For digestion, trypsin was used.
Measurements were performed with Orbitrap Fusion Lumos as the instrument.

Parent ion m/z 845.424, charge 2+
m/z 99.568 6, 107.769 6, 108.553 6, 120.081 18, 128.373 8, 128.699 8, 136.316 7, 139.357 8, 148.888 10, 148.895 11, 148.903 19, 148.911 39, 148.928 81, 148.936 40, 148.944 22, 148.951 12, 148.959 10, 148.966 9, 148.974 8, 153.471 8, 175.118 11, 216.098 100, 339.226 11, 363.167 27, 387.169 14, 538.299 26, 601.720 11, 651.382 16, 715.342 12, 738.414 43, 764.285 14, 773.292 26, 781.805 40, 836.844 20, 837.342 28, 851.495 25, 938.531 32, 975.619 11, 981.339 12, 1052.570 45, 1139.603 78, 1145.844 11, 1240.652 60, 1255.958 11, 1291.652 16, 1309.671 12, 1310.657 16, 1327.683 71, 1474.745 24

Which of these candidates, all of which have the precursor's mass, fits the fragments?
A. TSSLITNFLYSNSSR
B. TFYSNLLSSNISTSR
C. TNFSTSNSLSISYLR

Candidate C: TNFSTSNSLSISYLR.

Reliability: almost certain, 99%
Fragment matches:
175.118 y1
538.299 y4
651.382 y5
738.414 y6
851.495 y7
938.531 y8
1052.570 y9
1139.603 y10
1240.652 y11
1327.683 y12
1474.745 y13
216.098 b2
363.167 b3
1309.671 y12-H2O
1310.657 y12-NH3
120.081 Imm-F